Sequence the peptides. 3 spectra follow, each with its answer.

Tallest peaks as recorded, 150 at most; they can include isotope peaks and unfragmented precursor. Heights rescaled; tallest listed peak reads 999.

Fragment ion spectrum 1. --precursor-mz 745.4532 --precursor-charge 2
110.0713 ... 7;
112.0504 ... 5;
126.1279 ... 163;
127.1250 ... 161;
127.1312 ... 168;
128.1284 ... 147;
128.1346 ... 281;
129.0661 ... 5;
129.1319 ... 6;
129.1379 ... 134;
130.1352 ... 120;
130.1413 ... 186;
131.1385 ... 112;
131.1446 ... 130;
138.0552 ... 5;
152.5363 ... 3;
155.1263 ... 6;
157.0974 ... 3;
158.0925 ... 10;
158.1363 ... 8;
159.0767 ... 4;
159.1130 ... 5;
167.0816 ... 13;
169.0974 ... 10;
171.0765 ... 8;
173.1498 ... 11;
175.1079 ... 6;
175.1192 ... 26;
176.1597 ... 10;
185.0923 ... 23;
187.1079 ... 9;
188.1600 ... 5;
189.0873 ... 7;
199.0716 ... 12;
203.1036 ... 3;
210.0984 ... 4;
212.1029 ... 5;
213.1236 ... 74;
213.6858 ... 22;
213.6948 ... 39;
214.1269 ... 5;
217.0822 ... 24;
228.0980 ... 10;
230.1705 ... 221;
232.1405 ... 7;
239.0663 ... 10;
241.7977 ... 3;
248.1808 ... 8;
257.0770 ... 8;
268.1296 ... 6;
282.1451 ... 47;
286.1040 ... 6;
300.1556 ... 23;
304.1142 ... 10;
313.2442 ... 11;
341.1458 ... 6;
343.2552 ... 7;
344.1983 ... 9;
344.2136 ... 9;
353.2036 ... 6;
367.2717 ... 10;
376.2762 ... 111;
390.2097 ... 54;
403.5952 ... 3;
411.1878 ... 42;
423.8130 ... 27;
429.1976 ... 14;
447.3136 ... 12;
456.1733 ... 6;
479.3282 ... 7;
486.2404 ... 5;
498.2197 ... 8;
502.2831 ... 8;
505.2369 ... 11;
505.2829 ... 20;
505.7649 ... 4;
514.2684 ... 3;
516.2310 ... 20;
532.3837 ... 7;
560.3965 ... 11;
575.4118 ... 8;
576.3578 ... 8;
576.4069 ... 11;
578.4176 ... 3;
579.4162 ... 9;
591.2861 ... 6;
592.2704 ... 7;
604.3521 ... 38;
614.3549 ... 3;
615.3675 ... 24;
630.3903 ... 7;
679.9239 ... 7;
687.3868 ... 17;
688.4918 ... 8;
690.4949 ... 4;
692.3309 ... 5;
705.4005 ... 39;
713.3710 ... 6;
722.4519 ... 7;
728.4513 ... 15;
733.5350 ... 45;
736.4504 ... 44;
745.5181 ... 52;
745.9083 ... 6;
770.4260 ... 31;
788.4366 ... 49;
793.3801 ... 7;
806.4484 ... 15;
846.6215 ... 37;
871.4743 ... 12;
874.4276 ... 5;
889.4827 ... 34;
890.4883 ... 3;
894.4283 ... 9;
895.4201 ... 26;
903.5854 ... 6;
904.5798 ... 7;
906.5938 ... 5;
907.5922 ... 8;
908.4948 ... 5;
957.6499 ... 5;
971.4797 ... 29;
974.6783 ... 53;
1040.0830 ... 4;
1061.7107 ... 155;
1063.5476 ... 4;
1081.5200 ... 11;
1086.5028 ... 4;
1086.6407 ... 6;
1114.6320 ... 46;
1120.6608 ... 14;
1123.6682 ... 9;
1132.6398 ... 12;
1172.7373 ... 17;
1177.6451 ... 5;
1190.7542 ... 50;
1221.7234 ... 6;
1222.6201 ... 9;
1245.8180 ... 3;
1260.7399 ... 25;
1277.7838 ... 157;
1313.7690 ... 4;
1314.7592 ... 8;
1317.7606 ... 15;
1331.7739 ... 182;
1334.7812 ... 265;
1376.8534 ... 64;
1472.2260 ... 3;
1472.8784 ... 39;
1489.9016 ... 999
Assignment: (ac)-AVSESQLK(tmt)K(tmt) (confidence 0.99)
Theoretical neutral mass: 1488.8917 Da
Share of listed intensity explained: 69%
Cleavages seen: 8 of 8
Measured neutral mass: 1488.892 Da
Peak assignments:
* 126.1279 = reporter ion
* 127.1250 = reporter ion
* 127.1312 = reporter ion
* 128.1284 = reporter ion
* 128.1346 = reporter ion
* 129.1319 = reporter ion
* 129.1379 = reporter ion
* 130.1352 = reporter ion
* 130.1413 = reporter ion
* 131.1385 = reporter ion
* 131.1446 = reporter ion
* 213.1236 = b2
* 214.1269 = b2 M+1
* 230.1705 = tag ion
* 282.1451 = b3-H2O
* 286.1040 = internal SES-H2O
* 300.1556 = b3
* 304.1142 = internal SES
* 376.2762 = y1
* 411.1878 = b4-H2O
* 429.1976 = b4
* 479.3282 = y4-NH3++
* 498.2197 = b5-H2O
* 516.2310 = b5
* 630.3903 = y7-H2O++
* 679.9239 = y8-H2O++
* 733.5350 = y2
* 736.4504 = prec-H2O++
* 846.6215 = y3
* 957.6499 = y4-NH3
* 974.6783 = y4
* 1061.7107 = y5
* 1086.6407 = a8
* 1114.6320 = b8
* 1172.7373 = y6-H2O
* 1190.7542 = y6
* 1277.7838 = y7
* 1376.8534 = y8
* 1489.9016 = prec

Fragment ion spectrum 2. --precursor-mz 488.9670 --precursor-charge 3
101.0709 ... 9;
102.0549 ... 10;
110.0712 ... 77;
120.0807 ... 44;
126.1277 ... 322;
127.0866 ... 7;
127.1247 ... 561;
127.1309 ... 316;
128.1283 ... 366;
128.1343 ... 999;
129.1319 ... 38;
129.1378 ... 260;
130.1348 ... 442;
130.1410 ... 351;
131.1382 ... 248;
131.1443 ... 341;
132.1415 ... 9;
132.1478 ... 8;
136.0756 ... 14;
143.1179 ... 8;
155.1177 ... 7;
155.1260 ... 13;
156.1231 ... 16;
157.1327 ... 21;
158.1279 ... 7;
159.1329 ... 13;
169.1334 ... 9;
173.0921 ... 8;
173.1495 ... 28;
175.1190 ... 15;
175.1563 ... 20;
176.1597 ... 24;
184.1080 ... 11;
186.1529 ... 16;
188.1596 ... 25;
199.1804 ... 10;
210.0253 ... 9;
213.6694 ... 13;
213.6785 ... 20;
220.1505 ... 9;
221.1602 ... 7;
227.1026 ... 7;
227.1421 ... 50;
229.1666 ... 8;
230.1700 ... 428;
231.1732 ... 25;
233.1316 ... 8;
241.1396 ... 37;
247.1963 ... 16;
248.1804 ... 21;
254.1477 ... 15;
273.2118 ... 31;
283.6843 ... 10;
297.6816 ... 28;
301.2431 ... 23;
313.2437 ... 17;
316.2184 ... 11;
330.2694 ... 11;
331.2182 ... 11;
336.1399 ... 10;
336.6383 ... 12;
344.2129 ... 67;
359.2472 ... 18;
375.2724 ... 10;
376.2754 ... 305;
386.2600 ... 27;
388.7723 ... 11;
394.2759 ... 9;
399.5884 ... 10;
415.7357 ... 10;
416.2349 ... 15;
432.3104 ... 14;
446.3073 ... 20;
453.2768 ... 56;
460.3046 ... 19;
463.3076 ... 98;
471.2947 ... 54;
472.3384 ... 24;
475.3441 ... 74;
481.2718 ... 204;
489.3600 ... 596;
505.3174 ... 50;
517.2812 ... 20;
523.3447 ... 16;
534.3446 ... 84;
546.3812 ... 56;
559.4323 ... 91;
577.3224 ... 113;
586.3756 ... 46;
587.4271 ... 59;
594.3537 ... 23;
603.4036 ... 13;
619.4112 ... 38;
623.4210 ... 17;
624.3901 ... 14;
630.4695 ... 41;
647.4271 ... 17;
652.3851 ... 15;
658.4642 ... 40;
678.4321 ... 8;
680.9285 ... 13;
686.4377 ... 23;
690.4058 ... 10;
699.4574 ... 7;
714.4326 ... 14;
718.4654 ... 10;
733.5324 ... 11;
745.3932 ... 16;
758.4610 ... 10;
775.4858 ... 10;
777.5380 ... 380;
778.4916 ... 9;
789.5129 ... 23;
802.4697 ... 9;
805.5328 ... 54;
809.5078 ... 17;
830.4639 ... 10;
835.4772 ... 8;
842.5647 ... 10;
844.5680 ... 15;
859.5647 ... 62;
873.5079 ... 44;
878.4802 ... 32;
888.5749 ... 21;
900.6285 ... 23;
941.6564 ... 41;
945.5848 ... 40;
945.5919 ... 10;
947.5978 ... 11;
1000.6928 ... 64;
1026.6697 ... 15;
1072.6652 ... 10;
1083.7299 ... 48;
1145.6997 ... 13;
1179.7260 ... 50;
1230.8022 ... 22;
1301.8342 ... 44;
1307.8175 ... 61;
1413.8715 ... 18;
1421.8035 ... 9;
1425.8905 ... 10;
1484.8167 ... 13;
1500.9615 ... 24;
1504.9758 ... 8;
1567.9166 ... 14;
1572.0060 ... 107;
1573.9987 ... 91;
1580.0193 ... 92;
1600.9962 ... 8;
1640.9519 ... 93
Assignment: (tmt)-TVM(ox)LGTAAVK(tmt) (confidence 0.90)
Theoretical neutral mass: 1463.8787 Da
Share of listed intensity explained: 55%
Cleavages seen: 7 of 9
Measured neutral mass: 1463.879 Da
Peak assignments:
* 126.1277 = reporter ion
* 127.1247 = reporter ion
* 127.1309 = reporter ion
* 128.1283 = reporter ion
* 128.1343 = reporter ion
* 129.1319 = reporter ion
* 129.1378 = reporter ion
* 130.1348 = reporter ion
* 130.1410 = reporter ion
* 131.1382 = reporter ion
* 131.1443 = reporter ion
* 132.1415 = reporter ion M+1
* 132.1478 = reporter ion M+1
* 230.1700 = tag ion
* 231.1732 = tag ion M+1
* 331.2182 = b1
* 359.2472 = y1-NH3
* 376.2754 = y1
* 475.3441 = y2
* 546.3812 = y3
* 577.3224 = b3
* 690.4058 = b4
* 718.4654 = y5
* 758.4610 = y6-NH3
* 775.4858 = y6
* 830.4639 = b6-H2O
* 888.5749 = y7

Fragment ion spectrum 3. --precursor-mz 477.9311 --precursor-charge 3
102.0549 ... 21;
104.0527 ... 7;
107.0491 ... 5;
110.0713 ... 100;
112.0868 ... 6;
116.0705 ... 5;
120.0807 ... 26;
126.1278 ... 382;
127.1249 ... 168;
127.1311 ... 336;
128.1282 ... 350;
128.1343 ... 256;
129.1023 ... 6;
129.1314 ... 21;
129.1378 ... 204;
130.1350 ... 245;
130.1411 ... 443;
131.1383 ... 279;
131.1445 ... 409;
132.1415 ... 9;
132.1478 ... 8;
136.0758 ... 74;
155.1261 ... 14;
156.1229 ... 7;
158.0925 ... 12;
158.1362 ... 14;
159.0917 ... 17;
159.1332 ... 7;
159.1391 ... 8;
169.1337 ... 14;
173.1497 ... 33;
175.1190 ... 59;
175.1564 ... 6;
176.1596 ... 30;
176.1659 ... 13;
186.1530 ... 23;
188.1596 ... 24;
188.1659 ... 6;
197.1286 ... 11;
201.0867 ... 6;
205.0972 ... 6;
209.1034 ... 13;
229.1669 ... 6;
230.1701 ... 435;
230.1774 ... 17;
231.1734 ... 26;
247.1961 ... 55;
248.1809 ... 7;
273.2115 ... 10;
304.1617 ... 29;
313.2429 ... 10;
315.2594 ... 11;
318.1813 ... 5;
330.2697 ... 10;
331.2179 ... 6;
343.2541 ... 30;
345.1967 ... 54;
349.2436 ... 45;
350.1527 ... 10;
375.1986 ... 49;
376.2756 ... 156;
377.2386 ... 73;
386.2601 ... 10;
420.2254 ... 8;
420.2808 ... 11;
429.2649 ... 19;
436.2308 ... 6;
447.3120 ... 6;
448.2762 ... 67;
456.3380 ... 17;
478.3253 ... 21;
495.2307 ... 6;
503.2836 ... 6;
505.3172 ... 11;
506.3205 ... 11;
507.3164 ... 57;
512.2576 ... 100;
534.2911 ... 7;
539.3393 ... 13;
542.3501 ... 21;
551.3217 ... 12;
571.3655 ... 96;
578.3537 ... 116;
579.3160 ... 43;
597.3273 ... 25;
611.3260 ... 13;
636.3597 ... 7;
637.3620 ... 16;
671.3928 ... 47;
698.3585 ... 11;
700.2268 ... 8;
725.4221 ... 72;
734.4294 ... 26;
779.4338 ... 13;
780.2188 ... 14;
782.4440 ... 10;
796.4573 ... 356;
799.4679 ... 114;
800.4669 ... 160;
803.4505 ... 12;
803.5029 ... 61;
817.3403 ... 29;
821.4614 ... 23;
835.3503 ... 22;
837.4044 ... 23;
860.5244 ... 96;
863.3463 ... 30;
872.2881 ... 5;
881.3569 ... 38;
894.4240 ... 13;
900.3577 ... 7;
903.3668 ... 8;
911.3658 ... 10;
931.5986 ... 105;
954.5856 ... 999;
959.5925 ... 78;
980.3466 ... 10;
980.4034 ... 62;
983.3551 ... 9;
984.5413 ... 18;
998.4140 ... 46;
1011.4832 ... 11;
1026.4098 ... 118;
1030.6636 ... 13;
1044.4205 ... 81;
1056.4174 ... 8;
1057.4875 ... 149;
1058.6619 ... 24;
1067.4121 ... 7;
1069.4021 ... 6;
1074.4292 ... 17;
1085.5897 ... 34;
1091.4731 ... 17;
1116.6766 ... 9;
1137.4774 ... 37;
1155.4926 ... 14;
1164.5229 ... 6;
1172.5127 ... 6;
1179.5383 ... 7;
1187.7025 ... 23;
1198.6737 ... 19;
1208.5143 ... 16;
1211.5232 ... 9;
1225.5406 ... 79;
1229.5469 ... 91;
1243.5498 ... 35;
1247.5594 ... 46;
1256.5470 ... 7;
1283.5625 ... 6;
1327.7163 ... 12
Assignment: (tmt)-ILDYSVHAER (confidence 0.90)
Theoretical neutral mass: 1430.7721 Da
Share of listed intensity explained: 48%
Cleavages seen: 9 of 9
Measured neutral mass: 1430.771 Da
Peak assignments:
* 102.0549 = imm(E)
* 110.0713 = imm(H)
* 112.0868 = imm(R-NH3)
* 126.1278 = reporter ion
* 127.1249 = reporter ion
* 127.1311 = reporter ion
* 128.1282 = reporter ion
* 128.1343 = reporter ion
* 129.1314 = reporter ion
* 129.1378 = reporter ion
* 130.1350 = reporter ion
* 130.1411 = reporter ion
* 131.1383 = reporter ion
* 131.1445 = reporter ion
* 132.1415 = reporter ion M+1
* 132.1478 = reporter ion M+1
* 136.0758 = imm(Y)
* 158.0925 = y1-NH3
* 175.1190 = y1
* 230.1701 = tag ion
* 231.1734 = tag ion M+1
* 304.1617 = y2
* 315.2594 = a1
* 343.2541 = b1
* 375.1986 = y3
* 456.3380 = b2
* 495.2307 = y4-NH3
* 512.2576 = y4
* 571.3655 = b3
* 611.3260 = y5
* 698.3585 = y6
* 734.4294 = b4
* 803.4505 = b5-H2O
* 821.4614 = b5

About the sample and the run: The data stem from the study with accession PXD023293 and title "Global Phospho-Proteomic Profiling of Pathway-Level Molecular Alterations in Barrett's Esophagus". The sample was prepared from Homo sapiens. The digest was prepared with trypsin. The measurements were made on Q Exactive HF-X. Processing: isotope clusters collapsed and converted to charge 1; other peaks left as measured.